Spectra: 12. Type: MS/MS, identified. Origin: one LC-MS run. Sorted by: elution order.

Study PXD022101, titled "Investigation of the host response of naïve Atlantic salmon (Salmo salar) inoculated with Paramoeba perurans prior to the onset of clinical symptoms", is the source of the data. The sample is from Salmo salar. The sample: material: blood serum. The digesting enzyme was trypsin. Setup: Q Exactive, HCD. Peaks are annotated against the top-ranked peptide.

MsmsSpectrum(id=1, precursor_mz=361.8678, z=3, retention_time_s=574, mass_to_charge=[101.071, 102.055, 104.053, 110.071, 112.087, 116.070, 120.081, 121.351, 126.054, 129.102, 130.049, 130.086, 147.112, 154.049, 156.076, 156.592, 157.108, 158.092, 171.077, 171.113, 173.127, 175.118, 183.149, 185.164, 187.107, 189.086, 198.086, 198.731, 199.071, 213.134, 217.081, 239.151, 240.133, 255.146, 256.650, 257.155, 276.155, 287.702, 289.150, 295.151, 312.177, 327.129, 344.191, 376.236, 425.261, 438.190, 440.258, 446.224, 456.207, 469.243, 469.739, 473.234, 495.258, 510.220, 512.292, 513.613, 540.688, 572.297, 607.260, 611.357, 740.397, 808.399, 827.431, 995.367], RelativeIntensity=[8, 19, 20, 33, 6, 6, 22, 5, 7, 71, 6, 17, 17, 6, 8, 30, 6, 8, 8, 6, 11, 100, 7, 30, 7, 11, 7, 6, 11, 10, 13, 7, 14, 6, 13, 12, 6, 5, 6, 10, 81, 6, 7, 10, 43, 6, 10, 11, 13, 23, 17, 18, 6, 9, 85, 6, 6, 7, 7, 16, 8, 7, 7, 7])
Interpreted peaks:
175.118: y1 +R
312.177: y2 +H
156.592: y2++
425.261: y3 +L
213.134: y3++
512.292: y4 +S
256.650: y4++
611.357: y5 +V
740.397: y6 +E
827.431: y7 +S
344.191: b3 +KQS
473.234: b4 +E
572.297: b5 +V
157.108: y1-H2O
158.092: y1-NH3
295.151: y2-NH3
469.243: y8-H2O++
469.739: y8-NH3++
239.151: b2-H2O
240.133: b2-NH3
120.081: b2-H2O++
456.207: b4-NH3
187.107: internal VS
189.086: internal SE-CO
199.071: internal SE-H2O
217.081: internal SE
101.071: Imm-Q
102.055: Imm-E
110.071: Imm-H
112.087: Imm-R-NH3
Proposed sequence: KQSEVSLHR
Est. probability: 0.99

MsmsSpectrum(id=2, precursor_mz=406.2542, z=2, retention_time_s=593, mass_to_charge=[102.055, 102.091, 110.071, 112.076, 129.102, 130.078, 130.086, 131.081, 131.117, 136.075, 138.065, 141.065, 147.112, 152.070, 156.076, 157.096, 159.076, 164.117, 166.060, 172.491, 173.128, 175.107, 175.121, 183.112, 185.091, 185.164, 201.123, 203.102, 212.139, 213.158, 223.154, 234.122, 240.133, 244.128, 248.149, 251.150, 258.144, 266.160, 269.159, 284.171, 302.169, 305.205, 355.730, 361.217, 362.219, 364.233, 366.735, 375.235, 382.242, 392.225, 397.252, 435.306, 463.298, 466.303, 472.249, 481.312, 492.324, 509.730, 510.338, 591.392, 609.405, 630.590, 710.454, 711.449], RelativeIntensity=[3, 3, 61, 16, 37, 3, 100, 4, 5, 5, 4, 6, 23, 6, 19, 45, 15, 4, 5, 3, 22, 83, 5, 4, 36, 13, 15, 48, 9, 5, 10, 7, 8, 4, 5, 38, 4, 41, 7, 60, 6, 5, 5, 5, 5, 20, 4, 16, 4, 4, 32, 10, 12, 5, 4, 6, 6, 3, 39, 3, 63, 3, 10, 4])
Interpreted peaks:
147.112: y1 +K
284.171: y2 +H
397.252: y3 +L
510.338: y4 +I
609.405: y5 +V
305.205: y5++
710.454: y6 +T
355.730: y6++
203.102: b2 +TT
302.169: b3 +V
129.102: y1-H2O
130.086: y1-NH3
266.160: y2-H2O
492.324: y4-H2O
185.091: b2-H2O
175.107: a2
173.128: internal TV-CO
183.112: internal TV-H2O
185.164: internal VI-CO
201.123: internal TV
213.158: internal VI
223.154: internal LH-CO
251.150: internal LH
364.233: internal ILH
463.298: internal VILH
110.071: Imm-H
Proposed sequence: TTVILHK
Est. probability: 0.99

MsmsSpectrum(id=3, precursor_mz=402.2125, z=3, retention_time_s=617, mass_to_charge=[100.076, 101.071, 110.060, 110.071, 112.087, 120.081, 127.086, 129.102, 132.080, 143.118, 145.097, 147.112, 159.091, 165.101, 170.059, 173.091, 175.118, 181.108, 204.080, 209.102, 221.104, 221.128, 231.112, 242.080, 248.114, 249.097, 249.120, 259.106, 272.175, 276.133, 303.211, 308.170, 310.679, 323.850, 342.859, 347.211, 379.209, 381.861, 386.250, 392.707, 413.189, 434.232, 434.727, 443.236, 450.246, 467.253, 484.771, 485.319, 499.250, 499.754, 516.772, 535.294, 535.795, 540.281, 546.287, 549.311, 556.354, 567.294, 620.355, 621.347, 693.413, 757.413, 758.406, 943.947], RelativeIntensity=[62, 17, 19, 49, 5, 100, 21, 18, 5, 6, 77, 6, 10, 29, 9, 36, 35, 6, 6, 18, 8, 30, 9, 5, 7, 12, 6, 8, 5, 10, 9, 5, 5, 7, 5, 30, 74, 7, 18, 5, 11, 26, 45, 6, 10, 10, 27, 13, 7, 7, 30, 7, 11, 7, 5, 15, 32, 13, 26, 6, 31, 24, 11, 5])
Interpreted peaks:
175.118: y1 +R
303.211: y2 +K
450.246: y3 +M[Oxidation]
549.311: y4 +V
620.355: y5 +A
310.679: y5++
757.413: y6 +H
379.209: y6++
443.236: y7++ +Q
516.772: y8++ +F
567.294: y9++ +T
173.091: b2 +AT
386.250: y3-CH4SO
485.319: y4-CH4SO
556.354: y5-CH4SO
693.413: y6-CH4SO
347.211: y6-CH4SO++
434.727: y7-NH3++
484.771: y8-CH4SO++
535.294: y9-CH4SO++
145.097: a2
181.108: internal HA-CO
209.102: internal HA
221.128: internal TF-CO
231.112: internal TF-H2O
249.120: internal TF
276.133: internal FQ
308.170: internal HAV
413.189: internal FQH
101.071: Imm-Q
110.071: Imm-H
112.087: Imm-R-NH3
120.081: Imm-F
Proposed sequence: ATFQHAVM[Oxidation]KR
Est. probability: 0.99

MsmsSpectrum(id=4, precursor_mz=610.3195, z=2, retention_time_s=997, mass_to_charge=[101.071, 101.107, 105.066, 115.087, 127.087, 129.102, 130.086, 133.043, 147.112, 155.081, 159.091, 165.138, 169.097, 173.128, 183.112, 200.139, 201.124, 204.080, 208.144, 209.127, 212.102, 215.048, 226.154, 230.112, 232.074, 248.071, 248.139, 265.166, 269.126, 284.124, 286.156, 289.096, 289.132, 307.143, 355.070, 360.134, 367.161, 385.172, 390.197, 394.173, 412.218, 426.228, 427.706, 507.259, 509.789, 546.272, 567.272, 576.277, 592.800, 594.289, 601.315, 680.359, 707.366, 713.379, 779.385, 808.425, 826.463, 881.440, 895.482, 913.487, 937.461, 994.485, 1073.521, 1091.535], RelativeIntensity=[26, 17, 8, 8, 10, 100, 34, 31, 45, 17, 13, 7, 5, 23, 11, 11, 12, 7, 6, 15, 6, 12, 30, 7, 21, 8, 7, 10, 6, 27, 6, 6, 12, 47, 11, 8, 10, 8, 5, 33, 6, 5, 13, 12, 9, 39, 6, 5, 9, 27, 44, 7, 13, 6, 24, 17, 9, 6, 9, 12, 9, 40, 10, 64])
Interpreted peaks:
147.112: y1 +K
307.143: y2 +C[Carbamidomethyl]
394.173: y3 +S
507.259: y4 +I
594.289: y5 +S
713.379: b8
826.463: b9 +I
913.487: b10 +S
1073.521: b11 +C[Carbamidomethyl]
129.102: y1-H2O
130.086: y1-NH3
289.132: y2-H2O
576.277: y5-H2O
895.482: b10-H2O
101.071: a2
601.315: precursor-H2O++
101.107: Imm-K
133.043: Imm-C(cam)
Proposed sequence: AGGRGARSISC[Carbamidomethyl]K
Est. probability: 0.90

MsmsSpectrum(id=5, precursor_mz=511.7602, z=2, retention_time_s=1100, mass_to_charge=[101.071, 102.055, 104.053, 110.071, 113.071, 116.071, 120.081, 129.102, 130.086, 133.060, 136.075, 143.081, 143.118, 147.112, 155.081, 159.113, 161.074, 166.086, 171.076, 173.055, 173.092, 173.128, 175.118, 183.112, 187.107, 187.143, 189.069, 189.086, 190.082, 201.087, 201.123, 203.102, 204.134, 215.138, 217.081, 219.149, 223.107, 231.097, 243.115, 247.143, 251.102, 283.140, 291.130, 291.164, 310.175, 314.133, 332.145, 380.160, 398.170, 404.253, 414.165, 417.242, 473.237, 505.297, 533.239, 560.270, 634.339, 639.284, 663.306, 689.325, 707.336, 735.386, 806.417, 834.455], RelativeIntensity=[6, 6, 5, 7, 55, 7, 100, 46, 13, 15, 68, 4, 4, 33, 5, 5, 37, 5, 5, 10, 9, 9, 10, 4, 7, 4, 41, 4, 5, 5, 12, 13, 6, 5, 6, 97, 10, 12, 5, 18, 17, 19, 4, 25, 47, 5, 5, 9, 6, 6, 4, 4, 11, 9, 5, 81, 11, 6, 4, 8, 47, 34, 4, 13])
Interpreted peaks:
147.112: y1 +K
204.134: y2 +G
291.164: y3 +S
404.253: y4 +I
505.297: y5 +T
634.339: y6 +E
735.386: y7 +T
834.455: y8 +V
189.069: b2 +GM
129.102: y1-H2O
130.086: y1-NH3
187.107: y2-NH3
161.074: a2
314.133: internal TET-H2O
332.145: internal TET
102.055: Imm-E
104.053: Imm-M
Proposed sequence: GMVTETISGK
Est. probability: 0.99

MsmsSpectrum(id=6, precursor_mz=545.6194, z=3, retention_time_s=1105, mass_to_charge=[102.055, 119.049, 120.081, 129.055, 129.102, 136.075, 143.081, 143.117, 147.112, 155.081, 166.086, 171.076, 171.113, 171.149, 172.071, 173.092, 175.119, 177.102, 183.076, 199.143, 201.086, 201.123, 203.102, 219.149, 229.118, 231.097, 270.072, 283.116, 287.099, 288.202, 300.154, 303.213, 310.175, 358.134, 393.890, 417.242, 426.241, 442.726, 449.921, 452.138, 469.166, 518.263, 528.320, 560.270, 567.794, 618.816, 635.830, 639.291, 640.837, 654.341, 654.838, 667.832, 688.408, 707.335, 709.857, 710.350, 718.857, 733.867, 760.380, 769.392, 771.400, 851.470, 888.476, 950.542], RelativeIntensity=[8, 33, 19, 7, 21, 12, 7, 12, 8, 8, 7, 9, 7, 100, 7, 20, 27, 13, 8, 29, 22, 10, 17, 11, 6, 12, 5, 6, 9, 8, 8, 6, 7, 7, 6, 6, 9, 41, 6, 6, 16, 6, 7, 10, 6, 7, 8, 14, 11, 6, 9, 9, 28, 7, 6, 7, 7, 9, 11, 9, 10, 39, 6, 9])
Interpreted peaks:
175.119: y1 +R
303.213: y2 +K
688.408: y6
851.470: y7 +Y
426.241: y7++
950.542: y8 +V
618.816: y11++ +GND
654.341: y12++ +A
718.857: y13++ +E
199.143: b2 +VV
709.857: y13-H2O++
710.350: y13-NH3++
310.175: b3-H2O
171.149: a2
287.099: internal GND
300.154: internal VEA
358.134: internal AGND
102.055: Imm-E
136.075: Imm-Y
654.838: y12++ iso1
Proposed sequence: VVEAGNDVYGNTIKR
Est. probability: 0.99

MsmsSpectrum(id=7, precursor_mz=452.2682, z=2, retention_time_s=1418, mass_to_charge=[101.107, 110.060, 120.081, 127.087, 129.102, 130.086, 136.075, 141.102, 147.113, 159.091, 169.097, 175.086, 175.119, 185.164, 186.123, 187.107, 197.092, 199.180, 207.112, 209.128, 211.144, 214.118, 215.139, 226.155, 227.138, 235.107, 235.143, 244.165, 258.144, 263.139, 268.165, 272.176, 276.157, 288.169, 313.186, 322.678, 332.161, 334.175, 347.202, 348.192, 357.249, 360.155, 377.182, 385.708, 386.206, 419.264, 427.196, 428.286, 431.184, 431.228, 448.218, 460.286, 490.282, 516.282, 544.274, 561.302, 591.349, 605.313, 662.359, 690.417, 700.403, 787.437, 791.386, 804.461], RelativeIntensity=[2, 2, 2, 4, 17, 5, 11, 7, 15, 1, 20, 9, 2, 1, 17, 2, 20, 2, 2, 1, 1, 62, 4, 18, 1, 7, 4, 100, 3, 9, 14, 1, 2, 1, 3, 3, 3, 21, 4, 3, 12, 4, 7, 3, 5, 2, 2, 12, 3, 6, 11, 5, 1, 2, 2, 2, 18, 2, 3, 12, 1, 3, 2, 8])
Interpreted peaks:
147.113: y1 +K
244.165: y2 +P
357.249: y3 +L
428.286: y4 +A
591.349: y5 +Y
690.417: y6 +V
804.461: y7 +N
214.118: b2 +VN
313.186: b3 +V
129.102: y1-H2O
130.086: y1-NH3
226.155: y2-H2O
227.138: y2-NH3
787.437: y7-NH3
197.092: b2-NH3
186.123: a2
207.112: internal YA-CO
211.144: internal LP
235.107: internal YA
235.143: internal VY-CO
263.139: internal VY
334.175: internal VYA
348.192: internal YAL
377.182: internal NVY
448.218: internal NVYA
101.107: Imm-K
136.075: Imm-Y
Proposed sequence: VNVYALPK
Est. probability: 0.99

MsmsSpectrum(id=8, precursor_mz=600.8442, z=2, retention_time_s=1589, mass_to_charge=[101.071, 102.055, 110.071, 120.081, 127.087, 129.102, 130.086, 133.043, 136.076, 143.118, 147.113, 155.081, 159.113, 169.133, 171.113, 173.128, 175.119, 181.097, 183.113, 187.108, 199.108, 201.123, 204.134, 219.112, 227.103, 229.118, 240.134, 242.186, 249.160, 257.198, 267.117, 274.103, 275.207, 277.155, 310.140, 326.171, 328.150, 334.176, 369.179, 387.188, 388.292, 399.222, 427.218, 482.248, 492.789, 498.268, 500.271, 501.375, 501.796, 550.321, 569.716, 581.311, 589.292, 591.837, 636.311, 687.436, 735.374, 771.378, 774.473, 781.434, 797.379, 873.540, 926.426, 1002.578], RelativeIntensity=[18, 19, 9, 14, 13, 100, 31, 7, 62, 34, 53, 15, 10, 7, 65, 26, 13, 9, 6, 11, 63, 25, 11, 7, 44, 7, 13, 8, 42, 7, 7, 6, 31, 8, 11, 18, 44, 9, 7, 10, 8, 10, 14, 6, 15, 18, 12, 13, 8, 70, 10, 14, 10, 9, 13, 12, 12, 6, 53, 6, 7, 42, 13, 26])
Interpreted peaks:
147.113: y1 +K
275.207: y2 +K
388.292: y3 +L
501.375: y4 +L
687.436: y6 +AD
774.473: y7 +S
873.540: y8 +V
1002.578: y9 +E
501.796: y9++
550.321: y10++ +P
199.108: b2 +TP
328.150: b3 +E
427.218: b4 +V
129.102: y1-H2O
130.086: y1-NH3
257.198: y2-H2O
492.789: y9-H2O++
181.097: b2-H2O
310.140: b3-H2O
171.113: a2
399.222: a4
591.837: precursor-H2O++
159.113: internal VS-CO
187.108: internal VS
201.123: internal EV-CO
227.103: internal PE
229.118: internal EV
242.186: internal LK
274.103: internal SAD
326.171: internal PEV
387.188: internal EVSA
102.055: Imm-E
Proposed sequence: TPEVSADLLKK
Est. probability: 0.99

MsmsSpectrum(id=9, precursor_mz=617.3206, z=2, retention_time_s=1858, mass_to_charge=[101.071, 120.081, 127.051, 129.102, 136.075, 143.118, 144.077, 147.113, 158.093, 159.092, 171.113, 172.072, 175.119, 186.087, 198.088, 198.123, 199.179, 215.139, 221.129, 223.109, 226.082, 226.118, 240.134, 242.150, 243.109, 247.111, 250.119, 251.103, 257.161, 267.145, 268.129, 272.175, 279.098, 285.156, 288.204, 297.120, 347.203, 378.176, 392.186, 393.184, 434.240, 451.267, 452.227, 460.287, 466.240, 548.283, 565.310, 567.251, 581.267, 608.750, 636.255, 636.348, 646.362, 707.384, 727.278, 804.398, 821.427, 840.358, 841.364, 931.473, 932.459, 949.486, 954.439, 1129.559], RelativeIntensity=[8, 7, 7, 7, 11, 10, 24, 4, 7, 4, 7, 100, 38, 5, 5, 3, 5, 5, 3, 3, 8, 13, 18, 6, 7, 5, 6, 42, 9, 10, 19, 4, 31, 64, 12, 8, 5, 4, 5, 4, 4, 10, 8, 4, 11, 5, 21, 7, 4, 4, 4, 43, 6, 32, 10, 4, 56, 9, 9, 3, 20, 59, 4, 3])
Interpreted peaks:
175.119: y1 +R
288.204: y2 +L
451.267: y3 +Y
565.310: y4 +N
636.348: y5 +A
707.384: y6 +A
821.427: y7 +N
949.486: y8 +Q
172.072: b2 +NG
285.156: b3 +I
158.093: y1-NH3
434.240: y3-NH3
548.283: y4-NH3
804.398: y7-NH3
932.459: y8-NH3
267.145: b3-H2O
268.129: b3-NH3
581.267: b6-NH3
144.077: a2
257.161: a3
143.118: internal GI-CO
171.113: internal GI
186.087: internal NA
242.150: internal IQ
243.109: internal QN
101.071: Imm-Q
136.075: Imm-Y
Proposed sequence: NGIQNAANYLR
Est. probability: 0.99

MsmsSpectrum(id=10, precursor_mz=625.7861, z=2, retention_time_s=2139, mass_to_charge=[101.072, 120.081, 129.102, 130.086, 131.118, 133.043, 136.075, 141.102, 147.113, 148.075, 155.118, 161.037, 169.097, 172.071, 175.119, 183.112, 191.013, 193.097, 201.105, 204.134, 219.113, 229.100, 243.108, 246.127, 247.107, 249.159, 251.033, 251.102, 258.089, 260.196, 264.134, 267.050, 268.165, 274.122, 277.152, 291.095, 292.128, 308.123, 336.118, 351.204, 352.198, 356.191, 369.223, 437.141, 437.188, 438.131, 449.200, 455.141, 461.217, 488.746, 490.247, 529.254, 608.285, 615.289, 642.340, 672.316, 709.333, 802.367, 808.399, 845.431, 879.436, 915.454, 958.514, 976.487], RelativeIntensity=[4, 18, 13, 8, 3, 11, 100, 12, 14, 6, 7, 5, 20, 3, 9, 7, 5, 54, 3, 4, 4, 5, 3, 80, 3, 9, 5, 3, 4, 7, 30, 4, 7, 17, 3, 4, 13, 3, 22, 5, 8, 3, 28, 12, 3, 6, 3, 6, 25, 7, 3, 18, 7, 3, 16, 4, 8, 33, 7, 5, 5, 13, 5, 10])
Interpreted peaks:
175.119: y1 +R
369.223: y3 +PP
529.254: y4 +C[Carbamidomethyl]
642.340: y5 +L
802.367: y6 +C[Carbamidomethyl]
915.454: y7 +L
336.118: b3 +DGY
449.200: b4 +L
352.198: y3-NH3
308.123: a3
437.188: internal YLC[Carbamidomethyl]
133.043: Imm-C(cam)
136.075: Imm-Y
Proposed sequence: DGYLC[Carbamidomethyl]LC[Carbamidomethyl]PPR
Est. probability: 0.99
Probably mixed in: C[Carbamidomethyl]IPAVTFPC[Carbamidomethyl]GK, 2+, precursor 625.30. Ions: y1 147.113, y2 204.134, b2 274.122, y4 461.217, y5 608.285, y6 709.333, y7 808.399, y8 879.436, y9 976.487

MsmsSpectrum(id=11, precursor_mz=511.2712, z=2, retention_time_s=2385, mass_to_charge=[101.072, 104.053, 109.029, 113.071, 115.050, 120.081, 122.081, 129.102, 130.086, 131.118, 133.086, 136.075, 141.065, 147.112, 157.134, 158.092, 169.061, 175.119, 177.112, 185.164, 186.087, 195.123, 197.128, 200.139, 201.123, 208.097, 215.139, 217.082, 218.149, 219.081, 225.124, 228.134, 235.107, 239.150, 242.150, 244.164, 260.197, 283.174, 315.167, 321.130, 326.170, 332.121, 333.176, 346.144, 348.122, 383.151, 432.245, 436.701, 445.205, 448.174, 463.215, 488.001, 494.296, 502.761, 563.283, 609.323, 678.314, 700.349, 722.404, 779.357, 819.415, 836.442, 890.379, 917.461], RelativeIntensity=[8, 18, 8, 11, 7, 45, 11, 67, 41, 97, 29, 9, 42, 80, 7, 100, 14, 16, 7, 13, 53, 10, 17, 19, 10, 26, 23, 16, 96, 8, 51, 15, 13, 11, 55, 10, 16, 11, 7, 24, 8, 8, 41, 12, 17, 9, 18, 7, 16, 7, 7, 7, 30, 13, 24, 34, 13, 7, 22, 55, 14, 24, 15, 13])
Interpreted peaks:
147.112: y1 +K
260.197: y2 +L
494.296: y4 +SF
609.323: y5 +D
722.404: y6 +I
836.442: y7 +N
186.087: b2 +NA
129.102: y1-H2O
130.086: y1-NH3
819.415: y7-NH3
169.061: b2-NH3
158.092: a2
463.215: internal IDSF
120.081: Imm-F
Proposed sequence: NANIDSFLK
Est. probability: 0.99
Probably mixed in: LQTDMVDAK, 2+, precursor 510.76. Ions: y2 218.149, b2 242.150, y3 333.176, y4 432.245, y5 563.283, y6 678.314, y7 779.357

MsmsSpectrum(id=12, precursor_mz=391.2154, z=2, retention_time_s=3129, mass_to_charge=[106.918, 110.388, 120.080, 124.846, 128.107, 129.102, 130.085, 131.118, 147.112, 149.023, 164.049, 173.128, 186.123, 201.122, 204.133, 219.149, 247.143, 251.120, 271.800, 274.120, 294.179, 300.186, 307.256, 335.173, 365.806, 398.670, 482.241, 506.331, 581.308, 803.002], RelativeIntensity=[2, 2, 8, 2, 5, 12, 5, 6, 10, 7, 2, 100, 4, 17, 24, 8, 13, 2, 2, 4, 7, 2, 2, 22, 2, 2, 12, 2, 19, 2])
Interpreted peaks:
147.112: y1 +K
204.133: y2 +G
335.173: y3 +M
482.241: y4 +F
581.308: y5 +V
201.122: b2 +SI
300.186: b3 +V
129.102: y1-H2O
130.085: y1-NH3
186.123: y2-H2O
173.128: a2
219.149: internal VF-CO
247.143: internal VF
120.080: Imm-F
Proposed sequence: SIVFMGK
Est. probability: 0.99